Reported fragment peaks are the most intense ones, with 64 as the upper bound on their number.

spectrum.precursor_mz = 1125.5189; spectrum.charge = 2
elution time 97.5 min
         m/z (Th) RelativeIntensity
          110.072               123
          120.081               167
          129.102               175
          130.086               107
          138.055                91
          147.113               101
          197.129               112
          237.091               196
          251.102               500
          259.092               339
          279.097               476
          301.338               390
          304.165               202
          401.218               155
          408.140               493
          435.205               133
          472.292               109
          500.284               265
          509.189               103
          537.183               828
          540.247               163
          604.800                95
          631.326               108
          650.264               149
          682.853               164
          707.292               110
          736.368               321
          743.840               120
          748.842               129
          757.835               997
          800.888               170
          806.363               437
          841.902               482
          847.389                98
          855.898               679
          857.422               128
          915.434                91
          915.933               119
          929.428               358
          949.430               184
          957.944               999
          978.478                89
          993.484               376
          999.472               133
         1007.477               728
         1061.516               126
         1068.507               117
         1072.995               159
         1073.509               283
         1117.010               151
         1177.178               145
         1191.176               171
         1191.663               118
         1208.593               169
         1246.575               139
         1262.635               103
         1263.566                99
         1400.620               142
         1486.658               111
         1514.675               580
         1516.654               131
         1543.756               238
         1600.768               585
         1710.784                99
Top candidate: DYEEIGPSICRHNPVFGVMS (very high, 99%)
Mods: none; Chemical formula: C98H148N26O31S2; Calculated monoisotopic mass: 2249.0245 Da; Intensity explained: 74%; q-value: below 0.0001; Observed mass: 2249.023 Da; Stretches of unproven order: D1-Y2, P7-I9, C10-R11
Fragment ions:
ion	m/z
imm. H	110.07
imm. F	120.08
PV internal	197.13
y2	237.09
a2	251.10
EE internal	259.09
b2	279.10
VFG internal	304.17
PVFG internal	401.22
b3	408.14
FGVM internal	435.21
PVFGV internal	500.28
a4	509.19
b4	537.18
y5	540.25
PVFGVM internal	631.33
b5	650.26
b6	707.29
y7	736.37
b13(2+)	757.84
y15(2+)	800.89
b14(2+)	806.36
b15-17(2+)	847.39
b15(2+)	855.90
y16(2+)	857.42
b16(2+)	929.43
b17-17(2+)	949.43
b17(2+)	957.94
b18(2+)	1007.48
b19(2+)	1073.00
p-17(2+)	1117.01
y11	1246.58
b11	1263.57
b12	1400.62
b13	1514.68
y14	1543.76
y15	1600.77
b15	1710.78

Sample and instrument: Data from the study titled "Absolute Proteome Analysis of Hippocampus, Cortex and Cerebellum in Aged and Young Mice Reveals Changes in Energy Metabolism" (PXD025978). The biological source of the sample is Mus musculus. Conditions of this sample: strain: C57BL/10J; extract: SDS lysate, MED FASP LysC and trypsin digest. Proteins were digested with trypsin. Fragment spectra were generated by HCD and measured on Q Exactive HF.